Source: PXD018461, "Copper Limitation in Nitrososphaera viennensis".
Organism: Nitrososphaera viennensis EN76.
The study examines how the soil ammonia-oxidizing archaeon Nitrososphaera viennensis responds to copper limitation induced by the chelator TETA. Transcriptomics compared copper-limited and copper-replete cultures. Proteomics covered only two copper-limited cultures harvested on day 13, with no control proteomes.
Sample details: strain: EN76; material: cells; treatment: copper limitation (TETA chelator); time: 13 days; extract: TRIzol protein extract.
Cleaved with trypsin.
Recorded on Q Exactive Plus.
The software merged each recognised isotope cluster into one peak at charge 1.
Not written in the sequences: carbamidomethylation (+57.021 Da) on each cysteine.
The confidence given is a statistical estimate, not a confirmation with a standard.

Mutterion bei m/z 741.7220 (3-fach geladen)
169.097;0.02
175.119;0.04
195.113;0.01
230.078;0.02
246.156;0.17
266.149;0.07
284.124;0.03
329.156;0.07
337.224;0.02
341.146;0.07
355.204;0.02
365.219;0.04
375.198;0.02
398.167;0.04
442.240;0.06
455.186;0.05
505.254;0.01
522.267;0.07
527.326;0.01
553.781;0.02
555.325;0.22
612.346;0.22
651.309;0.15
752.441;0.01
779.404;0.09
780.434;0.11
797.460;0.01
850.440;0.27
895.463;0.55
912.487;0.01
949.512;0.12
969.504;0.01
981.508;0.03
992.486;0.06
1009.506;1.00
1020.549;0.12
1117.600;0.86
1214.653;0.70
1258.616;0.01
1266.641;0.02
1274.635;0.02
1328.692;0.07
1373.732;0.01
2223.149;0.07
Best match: RGDIIGPADNPPAVAKEFEAR - 99%
Modifications: none
Formula: C97H155N29O31
Calculated mass: 2222.1444 Da
Mass error: -0.1 ppm
Matched intensity: 97%
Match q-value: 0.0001
Residues the ladder does not order: R1-D3
Labelled peaks: 1009.506 [b10], 1117.600 [y10], 1214.653 [y11], 895.463 [b9], 850.440 [y7], 612.346 [b6], 555.325 [b5], 246.156 [y2], 651.309 [y5], 1020.549 [y9], 949.512 [y8], 780.434 [b8], 779.404 [y6], 266.149 [int. PPA], 341.146 [int. GPAD], 329.156 [b3], 1328.692 [y12], 2223.149 [prec], 522.267 [y4], 442.240 [b4], 992.486 [b10-NH3], 398.167 [int. PADN], 365.219 [int. PPAV], 175.119 [y1], 284.124 [int. PAD], 981.508 [a10], 169.097 [int. PA], 553.781 [b11²⁺], 375.198 [y3], 230.078 [int. DN], 355.204 [b7²⁺], 527.326 [a5], 195.113 [int. PP], 505.254 [b10²⁺], 752.441 [a8]